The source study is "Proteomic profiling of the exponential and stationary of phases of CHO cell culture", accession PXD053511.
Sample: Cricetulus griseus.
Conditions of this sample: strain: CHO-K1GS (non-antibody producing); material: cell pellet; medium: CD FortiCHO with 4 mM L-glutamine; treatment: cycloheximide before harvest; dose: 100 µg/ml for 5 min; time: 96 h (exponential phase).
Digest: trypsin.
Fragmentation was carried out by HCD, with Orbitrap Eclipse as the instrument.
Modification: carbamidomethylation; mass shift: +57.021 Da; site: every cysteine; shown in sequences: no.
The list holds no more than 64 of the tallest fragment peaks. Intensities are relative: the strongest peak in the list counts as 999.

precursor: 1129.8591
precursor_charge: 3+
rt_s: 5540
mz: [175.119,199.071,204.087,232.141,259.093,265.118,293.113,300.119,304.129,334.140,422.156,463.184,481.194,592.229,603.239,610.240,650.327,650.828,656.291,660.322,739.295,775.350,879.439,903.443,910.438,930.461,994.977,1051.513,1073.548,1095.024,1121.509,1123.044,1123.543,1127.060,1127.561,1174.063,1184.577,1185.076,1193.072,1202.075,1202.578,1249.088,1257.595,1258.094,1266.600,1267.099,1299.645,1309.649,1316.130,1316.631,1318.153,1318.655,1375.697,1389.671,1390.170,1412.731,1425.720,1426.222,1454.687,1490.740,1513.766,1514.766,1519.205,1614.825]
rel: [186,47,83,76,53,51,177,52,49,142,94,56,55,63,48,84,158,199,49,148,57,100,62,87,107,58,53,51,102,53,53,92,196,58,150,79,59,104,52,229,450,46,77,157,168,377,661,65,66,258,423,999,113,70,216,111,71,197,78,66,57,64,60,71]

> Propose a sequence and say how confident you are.
STYEEFVEGTGSLEEDTTLPEGLKDWNQGR
P(correct): 0.99

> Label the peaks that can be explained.
y1 at 175.119, y2 at 232.141, internal EE at 259.093, internal TY at 265.118, internal YE at 293.113, b3-H2O at 334.140, internal YEE at 422.156, b4-H2O at 463.184, b4 at 481.194, b5-H2O at 592.229, b5 at 610.240, y11^2 at 650.327, y11^2+i at 650.828, y5 at 660.322, b6-H2O at 739.295, y6 at 775.350, y7 at 903.443, y9 at 1073.548, y20^2 at 1123.044, y20^2+i at 1123.543, y10-H2O at 1184.577, y22-H2O^2 at 1193.072, y22^2 at 1202.075, y22^2+i at 1202.578, y23-H2O^2 at 1257.595, y23-NH3^2 at 1258.094, y23^2 at 1266.600, y23^2+i at 1267.099, y11 at 1299.645, y24^2 at 1316.130, y25^2 at 1389.671, y25^2+i at 1390.170, y12 at 1412.731, y13 at 1513.766, y13+i at 1514.766, y14 at 1614.825